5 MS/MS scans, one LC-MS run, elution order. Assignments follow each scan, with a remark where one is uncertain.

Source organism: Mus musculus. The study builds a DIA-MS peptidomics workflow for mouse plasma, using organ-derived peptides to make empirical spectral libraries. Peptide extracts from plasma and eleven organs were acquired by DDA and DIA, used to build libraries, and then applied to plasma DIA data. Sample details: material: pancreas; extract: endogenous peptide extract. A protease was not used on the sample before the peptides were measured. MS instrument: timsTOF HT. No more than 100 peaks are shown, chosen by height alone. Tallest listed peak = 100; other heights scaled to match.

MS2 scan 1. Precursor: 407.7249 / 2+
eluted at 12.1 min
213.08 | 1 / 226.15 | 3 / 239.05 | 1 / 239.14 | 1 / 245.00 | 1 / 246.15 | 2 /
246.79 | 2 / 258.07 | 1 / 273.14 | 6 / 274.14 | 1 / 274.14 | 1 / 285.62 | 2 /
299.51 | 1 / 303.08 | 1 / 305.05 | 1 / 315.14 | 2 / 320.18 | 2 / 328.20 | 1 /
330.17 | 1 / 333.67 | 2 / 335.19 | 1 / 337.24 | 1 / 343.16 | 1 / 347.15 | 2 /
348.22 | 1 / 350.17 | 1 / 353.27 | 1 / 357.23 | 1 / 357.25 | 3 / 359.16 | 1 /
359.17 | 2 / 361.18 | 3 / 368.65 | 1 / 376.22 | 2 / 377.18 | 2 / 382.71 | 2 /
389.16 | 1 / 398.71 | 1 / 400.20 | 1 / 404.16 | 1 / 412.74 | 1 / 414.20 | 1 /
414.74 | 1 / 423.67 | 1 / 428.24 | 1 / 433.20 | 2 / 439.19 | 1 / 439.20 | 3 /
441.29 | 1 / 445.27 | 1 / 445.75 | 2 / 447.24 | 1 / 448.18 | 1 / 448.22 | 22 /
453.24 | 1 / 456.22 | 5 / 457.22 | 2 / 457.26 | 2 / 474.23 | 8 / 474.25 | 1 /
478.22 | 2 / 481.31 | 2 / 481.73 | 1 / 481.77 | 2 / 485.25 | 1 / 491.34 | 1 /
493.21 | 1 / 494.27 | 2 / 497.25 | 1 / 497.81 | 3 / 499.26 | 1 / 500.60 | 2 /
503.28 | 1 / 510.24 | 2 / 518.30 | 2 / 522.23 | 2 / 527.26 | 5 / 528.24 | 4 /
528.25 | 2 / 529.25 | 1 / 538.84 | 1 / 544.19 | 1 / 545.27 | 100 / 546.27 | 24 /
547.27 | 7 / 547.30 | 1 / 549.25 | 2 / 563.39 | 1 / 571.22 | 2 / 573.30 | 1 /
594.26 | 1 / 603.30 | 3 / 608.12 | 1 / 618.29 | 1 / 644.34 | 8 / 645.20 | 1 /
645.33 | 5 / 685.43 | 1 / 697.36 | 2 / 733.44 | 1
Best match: GLVPSDRA (prob. 0.95)
PTMs: none
Share of listed intensity explained: 58%
Precursor neutral mass: 813.435 Da
Explained peaks: y2 = 246.15, y3 = 361.18, y4 = 448.22, y5 = 545.27, y5++ = 273.14, y6 = 644.34, y5-H2O = 527.26, y5-NH3 = 528.24, internal-SDR = 359.17, internal-PSDR = 456.22, internal-PSDR iso1 = 457.22, y5 iso1 = 546.27, y5 iso2 = 547.27

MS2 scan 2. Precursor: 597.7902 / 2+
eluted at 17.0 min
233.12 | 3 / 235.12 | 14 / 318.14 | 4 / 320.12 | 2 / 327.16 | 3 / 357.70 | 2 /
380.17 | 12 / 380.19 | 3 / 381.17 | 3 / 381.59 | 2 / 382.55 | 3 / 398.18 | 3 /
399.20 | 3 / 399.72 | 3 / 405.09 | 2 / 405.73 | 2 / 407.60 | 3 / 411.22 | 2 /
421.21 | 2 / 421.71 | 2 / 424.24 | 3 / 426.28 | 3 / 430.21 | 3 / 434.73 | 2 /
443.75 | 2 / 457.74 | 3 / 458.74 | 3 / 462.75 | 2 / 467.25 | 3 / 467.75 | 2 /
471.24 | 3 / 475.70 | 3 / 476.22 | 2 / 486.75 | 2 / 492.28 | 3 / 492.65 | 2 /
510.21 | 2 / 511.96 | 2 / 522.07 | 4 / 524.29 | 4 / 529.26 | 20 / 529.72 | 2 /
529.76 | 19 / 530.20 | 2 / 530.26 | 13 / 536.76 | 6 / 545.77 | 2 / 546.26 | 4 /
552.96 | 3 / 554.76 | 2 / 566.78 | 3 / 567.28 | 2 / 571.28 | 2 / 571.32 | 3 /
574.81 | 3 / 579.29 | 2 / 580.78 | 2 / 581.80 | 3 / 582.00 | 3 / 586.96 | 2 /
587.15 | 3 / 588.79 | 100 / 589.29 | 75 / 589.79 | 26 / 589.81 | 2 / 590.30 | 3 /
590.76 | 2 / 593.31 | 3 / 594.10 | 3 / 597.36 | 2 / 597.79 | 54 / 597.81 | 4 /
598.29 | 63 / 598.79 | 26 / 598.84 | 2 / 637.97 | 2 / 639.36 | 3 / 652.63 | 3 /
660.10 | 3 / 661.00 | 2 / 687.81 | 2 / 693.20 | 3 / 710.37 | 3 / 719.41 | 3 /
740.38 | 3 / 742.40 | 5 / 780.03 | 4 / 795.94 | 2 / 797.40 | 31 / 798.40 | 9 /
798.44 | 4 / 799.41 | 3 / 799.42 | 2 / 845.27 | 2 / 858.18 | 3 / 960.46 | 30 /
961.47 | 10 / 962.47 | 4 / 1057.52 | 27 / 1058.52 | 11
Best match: HPYGFTRVMS (prob. 0.95)
PTMs: none
Share of listed intensity explained: 73%
Precursor neutral mass: 1193.566 Da
Explained peaks: y5 = 593.31, y6 = 740.38, y7 = 797.40, y7++ = 399.20, y8 = 960.46, y9 = 1057.52, y9++ = 529.26, b2 = 235.12, b3 = 398.18, b7++ = 430.21, y3-H2O = 318.14, b3-H2O = 380.17, b7-H2O++ = 421.21, b8-NH3++ = 471.24, b9-NH3++ = 536.76, precursor-H2O++ = 588.79, precursor++ = 597.79, b3-H2O iso1 = 381.17, b7-H2O++ iso1 = 421.71, y9++ iso1 = 529.76, y9++ iso2 = 530.26, precursor-H2O++ iso1 = 589.29, precursor-H2O++ iso2 = 589.79, precursor-H2O++ iso3 = 590.30, precursor++ iso1 = 598.29, y7 iso1 = 798.40, y7 iso2 = 799.41, y8 iso1 = 961.47, y8 iso2 = 962.47, y9 iso1 = 1058.52

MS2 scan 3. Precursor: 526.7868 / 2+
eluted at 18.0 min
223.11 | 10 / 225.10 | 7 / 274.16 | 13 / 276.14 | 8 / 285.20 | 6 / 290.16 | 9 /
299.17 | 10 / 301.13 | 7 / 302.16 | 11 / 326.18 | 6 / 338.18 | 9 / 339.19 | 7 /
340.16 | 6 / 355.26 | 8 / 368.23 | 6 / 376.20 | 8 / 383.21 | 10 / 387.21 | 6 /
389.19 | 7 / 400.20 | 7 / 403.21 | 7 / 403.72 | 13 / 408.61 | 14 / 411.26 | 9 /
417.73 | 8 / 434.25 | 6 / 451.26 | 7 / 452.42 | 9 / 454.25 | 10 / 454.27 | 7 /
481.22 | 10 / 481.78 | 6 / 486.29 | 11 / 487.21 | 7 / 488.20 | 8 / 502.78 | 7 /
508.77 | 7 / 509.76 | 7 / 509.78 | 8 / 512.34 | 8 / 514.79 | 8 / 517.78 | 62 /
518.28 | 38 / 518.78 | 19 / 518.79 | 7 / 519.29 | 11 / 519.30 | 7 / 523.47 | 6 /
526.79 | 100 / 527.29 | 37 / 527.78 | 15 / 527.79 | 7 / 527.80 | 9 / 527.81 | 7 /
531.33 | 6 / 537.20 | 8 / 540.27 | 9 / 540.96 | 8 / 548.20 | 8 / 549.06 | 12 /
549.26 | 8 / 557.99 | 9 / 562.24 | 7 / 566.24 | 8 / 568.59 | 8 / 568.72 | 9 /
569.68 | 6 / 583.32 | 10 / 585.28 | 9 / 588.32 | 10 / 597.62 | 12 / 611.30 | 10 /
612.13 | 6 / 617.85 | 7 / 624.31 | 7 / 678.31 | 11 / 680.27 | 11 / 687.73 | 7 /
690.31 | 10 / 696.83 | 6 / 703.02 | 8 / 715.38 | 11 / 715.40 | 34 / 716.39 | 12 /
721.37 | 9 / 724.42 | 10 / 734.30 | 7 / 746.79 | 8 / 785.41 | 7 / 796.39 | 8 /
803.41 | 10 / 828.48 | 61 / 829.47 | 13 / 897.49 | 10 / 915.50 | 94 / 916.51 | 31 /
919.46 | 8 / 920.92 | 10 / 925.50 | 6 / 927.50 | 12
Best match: none found
Precursor neutral mass: 1051.559 Da

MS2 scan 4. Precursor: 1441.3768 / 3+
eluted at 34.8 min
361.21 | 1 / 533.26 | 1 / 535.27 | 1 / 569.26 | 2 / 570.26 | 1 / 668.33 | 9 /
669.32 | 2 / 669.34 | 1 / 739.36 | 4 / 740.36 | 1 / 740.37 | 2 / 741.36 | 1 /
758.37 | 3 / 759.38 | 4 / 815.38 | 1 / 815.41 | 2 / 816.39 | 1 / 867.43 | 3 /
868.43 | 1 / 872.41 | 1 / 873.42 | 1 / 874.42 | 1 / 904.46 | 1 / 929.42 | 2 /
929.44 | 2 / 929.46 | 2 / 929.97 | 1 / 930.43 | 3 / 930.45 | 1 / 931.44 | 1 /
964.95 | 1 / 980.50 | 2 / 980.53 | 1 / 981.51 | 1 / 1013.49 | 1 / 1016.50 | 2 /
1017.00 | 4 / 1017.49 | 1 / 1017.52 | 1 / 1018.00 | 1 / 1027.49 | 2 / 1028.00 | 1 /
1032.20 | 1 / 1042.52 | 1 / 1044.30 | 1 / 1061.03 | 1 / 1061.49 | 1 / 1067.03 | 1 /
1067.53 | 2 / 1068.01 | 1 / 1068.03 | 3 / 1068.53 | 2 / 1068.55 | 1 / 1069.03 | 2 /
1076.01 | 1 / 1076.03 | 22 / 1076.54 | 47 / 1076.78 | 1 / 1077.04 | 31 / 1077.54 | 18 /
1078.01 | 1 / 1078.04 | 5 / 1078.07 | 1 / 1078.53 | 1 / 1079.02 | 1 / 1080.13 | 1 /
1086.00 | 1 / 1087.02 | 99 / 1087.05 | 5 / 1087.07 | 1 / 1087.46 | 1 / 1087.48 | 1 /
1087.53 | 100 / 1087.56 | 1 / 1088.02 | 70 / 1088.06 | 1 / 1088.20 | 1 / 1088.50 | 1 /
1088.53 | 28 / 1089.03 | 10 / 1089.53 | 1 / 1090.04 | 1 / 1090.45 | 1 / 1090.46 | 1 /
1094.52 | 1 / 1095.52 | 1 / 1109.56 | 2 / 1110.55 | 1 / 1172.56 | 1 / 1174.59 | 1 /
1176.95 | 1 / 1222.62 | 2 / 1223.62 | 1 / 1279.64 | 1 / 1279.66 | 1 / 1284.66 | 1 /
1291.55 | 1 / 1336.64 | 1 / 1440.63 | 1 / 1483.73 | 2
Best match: not identified
Precursor neutral mass: 4321.109 Da

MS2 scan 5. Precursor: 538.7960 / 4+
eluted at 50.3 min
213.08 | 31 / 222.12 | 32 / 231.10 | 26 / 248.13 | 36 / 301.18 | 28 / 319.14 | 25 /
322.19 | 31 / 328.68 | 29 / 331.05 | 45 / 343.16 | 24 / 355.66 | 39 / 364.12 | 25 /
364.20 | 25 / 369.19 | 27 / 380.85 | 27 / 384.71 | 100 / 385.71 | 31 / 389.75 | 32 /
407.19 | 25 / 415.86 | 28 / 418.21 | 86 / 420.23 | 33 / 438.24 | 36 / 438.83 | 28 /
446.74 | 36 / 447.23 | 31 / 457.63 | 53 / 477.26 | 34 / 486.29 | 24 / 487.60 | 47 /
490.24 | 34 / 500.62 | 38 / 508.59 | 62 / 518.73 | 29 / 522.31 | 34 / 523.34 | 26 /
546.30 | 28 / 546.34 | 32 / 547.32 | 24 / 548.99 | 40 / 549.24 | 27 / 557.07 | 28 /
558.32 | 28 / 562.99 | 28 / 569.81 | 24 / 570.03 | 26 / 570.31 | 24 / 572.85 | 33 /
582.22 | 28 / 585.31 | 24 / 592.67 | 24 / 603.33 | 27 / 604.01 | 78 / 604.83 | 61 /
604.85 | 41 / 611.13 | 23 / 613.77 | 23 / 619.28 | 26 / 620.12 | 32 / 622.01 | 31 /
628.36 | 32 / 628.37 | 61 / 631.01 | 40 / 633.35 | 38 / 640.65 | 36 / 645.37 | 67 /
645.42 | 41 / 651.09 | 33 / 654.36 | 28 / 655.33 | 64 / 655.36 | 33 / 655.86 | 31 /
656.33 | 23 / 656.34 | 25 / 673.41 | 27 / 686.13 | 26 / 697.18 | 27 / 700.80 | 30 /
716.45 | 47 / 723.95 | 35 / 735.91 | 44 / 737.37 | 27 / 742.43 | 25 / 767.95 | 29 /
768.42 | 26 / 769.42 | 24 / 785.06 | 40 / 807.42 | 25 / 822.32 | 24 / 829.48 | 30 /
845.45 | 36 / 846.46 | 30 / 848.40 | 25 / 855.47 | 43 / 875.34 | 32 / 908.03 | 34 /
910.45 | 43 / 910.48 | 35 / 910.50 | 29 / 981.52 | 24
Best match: none found
Precursor neutral mass: 2151.155 Da